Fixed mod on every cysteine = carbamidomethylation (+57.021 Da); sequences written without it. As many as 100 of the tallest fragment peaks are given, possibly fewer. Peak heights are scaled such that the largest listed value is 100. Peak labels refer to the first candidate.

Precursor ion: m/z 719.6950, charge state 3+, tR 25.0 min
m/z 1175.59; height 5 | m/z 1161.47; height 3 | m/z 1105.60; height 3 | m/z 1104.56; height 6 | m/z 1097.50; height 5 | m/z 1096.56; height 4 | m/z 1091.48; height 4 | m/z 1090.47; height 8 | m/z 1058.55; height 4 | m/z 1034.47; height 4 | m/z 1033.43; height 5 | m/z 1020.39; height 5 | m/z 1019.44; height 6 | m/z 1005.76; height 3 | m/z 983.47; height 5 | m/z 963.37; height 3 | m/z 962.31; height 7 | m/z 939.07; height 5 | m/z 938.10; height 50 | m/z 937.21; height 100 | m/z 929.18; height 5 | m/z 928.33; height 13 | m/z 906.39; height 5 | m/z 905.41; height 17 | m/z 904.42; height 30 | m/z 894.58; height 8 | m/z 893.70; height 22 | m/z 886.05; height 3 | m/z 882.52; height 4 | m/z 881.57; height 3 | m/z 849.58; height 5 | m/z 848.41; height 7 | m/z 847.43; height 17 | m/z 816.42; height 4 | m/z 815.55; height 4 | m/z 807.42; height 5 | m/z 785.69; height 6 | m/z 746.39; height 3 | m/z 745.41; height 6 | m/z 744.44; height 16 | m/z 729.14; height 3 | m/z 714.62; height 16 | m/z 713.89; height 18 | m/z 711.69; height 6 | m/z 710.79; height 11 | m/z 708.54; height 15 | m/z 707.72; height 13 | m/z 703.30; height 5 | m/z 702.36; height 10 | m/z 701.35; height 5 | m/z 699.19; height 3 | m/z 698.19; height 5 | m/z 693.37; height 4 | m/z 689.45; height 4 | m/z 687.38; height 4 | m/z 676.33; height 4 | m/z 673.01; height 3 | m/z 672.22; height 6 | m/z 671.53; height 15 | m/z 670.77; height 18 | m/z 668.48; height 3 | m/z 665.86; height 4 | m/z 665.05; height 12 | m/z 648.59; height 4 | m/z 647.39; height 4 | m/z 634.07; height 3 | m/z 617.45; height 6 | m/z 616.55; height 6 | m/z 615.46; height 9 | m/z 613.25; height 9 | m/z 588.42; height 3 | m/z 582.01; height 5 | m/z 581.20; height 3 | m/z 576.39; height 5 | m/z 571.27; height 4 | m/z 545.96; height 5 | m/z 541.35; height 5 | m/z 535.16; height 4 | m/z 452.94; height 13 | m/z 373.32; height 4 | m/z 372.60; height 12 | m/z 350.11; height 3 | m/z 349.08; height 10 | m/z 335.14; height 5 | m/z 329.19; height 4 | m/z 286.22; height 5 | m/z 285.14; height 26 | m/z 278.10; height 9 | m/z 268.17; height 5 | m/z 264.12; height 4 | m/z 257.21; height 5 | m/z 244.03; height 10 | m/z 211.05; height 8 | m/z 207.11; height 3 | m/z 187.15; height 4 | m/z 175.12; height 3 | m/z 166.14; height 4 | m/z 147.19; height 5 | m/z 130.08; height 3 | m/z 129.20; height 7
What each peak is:
| m/z | ion |
|---|---|
| 175.12 | y1 +R |
| 576.39 | y6 |
| 647.39 | y7 +A |
| 744.44 | y8 +P |
| 815.55 | y9 +A |
| 665.05 | y13(2+) |
| 893.70 | y17(2+) |
| 937.21 | y18(2+) +S |
| 670.77 | y19(3+) +H |
| 285.14 | b2 +FH |
| 701.35 | b6 |
| 615.46 | b10(2+) |
| 707.72 | b12(2+) +LA |
| 244.03 | y2-H2O |
| 257.21 | a2 |
| 713.89 | precursor-H2O(3+) |
| 745.41 | y8 13C |
Proposed sequence: FHSSEIQRDELAPAGTGVSR
Conf.: 99%
Other contenders: n/a
Elemental formula: C91H145N29O32
Precursor mass error: +1.0 ppm
Precursor neutral mass: 2156.063 Da
Cleavage: one end was not made by the enzyme
Order not fixed by the main ion series: S4-I6, R8-E10, G15-S19

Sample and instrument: The sample was taken from Homo sapiens. Sample details: material: cerebrospinal fluid. The protein sample was treated with trypsin for digestion. The instrument was Orbitrap Fusion Lumos, and the fragmentation method was HCD. Low-resolution MS/MS; allow 0.5 m/z on fragment masses.